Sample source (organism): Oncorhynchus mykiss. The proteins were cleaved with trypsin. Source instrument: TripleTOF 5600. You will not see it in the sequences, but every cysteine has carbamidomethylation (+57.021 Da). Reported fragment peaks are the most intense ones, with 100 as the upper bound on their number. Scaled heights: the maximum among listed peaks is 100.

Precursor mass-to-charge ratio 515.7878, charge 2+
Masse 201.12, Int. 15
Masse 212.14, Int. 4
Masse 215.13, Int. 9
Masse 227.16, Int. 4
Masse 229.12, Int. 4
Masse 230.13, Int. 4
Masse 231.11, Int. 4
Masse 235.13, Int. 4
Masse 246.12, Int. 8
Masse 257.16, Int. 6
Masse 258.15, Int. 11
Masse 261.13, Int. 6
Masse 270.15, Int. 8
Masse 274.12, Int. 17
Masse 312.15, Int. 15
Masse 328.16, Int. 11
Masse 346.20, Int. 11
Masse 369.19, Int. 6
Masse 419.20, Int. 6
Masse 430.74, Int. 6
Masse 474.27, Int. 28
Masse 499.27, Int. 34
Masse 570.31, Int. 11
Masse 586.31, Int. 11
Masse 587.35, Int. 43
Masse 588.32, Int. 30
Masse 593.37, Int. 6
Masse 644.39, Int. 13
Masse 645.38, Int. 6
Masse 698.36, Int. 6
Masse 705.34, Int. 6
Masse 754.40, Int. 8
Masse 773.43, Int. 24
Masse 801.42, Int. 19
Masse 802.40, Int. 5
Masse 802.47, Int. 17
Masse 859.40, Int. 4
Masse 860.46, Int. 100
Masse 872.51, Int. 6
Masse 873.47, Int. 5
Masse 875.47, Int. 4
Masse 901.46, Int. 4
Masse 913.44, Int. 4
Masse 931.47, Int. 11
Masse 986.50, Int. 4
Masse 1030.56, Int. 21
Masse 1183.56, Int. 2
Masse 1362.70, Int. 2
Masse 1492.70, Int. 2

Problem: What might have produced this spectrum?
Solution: AVSWIQAQK
ID confidence: confident

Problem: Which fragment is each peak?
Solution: 258.15 [b(3)], 328.16 [internal QAQ], 346.20 [y(3)], 430.74 [y(7)^2], 474.27 [y(4)], 587.35 [y(5)], 773.43 [y(6)], 860.46 [y(7)]

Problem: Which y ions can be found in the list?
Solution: y3, y4, y5, y6 and y7.